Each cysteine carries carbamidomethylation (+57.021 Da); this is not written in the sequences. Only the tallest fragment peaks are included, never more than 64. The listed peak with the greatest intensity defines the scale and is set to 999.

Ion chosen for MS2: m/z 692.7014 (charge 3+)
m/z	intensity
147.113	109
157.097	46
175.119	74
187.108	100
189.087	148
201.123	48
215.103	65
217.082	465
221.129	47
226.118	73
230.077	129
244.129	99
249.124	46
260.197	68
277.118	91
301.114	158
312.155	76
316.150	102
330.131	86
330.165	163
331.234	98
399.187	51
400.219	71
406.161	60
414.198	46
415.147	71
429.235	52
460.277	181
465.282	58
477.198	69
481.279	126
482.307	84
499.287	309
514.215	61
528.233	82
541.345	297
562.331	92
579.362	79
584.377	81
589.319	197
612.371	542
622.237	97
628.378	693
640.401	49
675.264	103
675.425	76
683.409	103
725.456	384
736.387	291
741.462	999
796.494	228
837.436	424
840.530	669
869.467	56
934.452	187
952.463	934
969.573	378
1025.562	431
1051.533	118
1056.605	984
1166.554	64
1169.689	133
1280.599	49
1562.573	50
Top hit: GVDKVIIAGGDVDTFEEAIK
Certainty: 99%
Could also be: none found
Modifications: none | Chemical formula: C92H150N22O32 | Calculated mass: 2075.0787 Da | Matched intensity: 45% | Protein: NAD(P)-dependent alcohol dehydrogenase (adh, A0A0B7H1Q9) | Position in protein: 235-254 | Observed mass: 2075.082 Da | Order not fixed by the main ion series: G1-V2, D3-K4
Explained peaks:
* 147.11 = y(1)+
* 260.20 = y(2)+
* 331.23 = y(3)+
* 460.28 = y(4)+
* 589.32 = y(5)+
* 736.39 = y(6)+
* 837.44 = y(7)+
* 952.46 = y(8)+
* 1051.53 = y(9)+
* 1166.55 = y(10)+
* 1280.60 = y(12)+
* 157.10 = b(2)+
* 400.22 = b(4)+
* 499.29 = b(5)+
* 612.37 = b(6)+
* 725.46 = b(7)+
* 796.49 = b(8)+
* 1025.56 = b(11)+
* 934.45 = y(8)-H2O+
* 481.28 = b(5)-H2O+
* 244.13 = a(3)+
* 584.38 = a(6)+
* 230.08 = int. GGD
* 301.11 = int. AGGD
* 316.15 = int. VDT
* 330.13 = int. DVD
* 406.16 = int. FEE
* 477.20 = int. FEEA

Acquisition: The sample: organism: Treponema phagedenis; material: cell pellet. Enzymatic digestion was performed using trypsin. The experiment used Q Exactive as its mass spectrometer.